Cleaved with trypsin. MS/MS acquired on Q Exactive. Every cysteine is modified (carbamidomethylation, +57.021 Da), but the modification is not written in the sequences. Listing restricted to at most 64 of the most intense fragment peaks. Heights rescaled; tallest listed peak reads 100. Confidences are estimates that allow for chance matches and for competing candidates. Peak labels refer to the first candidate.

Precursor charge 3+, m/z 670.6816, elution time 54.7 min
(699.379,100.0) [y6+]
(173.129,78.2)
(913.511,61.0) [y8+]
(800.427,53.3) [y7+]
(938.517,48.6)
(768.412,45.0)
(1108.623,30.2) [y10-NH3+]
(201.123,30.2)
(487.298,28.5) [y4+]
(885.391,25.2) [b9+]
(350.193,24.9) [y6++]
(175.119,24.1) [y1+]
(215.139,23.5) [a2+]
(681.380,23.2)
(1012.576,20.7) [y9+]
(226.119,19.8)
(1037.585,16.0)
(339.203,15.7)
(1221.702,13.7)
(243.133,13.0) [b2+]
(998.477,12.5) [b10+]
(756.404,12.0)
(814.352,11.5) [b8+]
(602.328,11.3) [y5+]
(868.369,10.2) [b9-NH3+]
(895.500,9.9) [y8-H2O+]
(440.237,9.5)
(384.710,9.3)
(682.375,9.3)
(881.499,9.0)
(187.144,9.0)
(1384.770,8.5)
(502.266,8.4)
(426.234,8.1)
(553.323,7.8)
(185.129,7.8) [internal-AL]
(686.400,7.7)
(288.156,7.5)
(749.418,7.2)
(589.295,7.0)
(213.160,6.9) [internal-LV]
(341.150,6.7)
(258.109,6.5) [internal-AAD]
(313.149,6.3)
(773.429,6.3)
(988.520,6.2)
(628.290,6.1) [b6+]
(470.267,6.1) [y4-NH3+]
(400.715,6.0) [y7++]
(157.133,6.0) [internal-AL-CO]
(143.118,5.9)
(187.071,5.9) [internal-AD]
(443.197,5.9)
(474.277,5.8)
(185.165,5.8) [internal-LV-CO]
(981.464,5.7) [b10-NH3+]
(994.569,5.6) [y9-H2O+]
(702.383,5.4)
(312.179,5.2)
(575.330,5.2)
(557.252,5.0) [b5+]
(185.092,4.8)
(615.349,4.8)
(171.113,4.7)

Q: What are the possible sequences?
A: LEENAAADALVLTPDQLAR
Conf.: 90%